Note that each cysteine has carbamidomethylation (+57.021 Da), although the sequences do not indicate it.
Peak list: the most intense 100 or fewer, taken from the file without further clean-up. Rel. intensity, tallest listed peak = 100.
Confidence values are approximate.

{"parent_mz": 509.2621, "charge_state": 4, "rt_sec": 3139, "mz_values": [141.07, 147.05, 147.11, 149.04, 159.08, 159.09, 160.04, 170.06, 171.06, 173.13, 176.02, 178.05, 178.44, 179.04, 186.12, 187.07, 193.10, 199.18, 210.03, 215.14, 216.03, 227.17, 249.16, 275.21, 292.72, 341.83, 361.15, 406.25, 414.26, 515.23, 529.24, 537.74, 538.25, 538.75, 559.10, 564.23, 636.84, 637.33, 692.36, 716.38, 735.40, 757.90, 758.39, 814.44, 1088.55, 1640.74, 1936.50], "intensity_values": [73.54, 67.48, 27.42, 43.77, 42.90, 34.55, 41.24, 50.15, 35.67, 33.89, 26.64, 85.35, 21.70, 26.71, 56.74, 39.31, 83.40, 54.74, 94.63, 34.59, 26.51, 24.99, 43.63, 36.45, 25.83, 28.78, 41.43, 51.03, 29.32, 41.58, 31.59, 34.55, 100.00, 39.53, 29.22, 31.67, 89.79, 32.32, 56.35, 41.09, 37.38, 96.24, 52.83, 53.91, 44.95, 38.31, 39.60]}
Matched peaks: {"147.11": "y1", "159.08": "a2", "187.07": "b2", "275.21": "y2", "406.25": "y3", "636.84": "y10 2+", "692.36": "y11-H2O 2+", "716.38": "y5", "757.90": "y12 2+", "758.39": "y12 2+ isotope", "814.44": "y13 2+"}
Proposed peptides:
* ADGYILEGKELEFYMKK, probability 0.99
Mods: none | Molecular formula: C94H144N20O28S | Calculated monoisotopic mass: 2033.0180 Da | Precursor error: +0.7 ppm | Share of listed intensity explained: 27% | Backbone bonds with an ion: 8 of 16 | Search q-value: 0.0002 | Precursor neutral mass: 2033.019 Da | Residues the ladder does not order: A1-D2, G3-Y4, L6-E7, G8-E12, F13-Y14

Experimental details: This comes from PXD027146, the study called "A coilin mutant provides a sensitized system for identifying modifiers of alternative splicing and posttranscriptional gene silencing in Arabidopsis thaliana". Source species: Arabidopsis thaliana. Recorded for this sample: strain: Col-0; material: seedlings; time: 2 weeks old. Peptides were generated by digestion with trypsin. How were the spectra acquired? On Q Exactive, using HCD.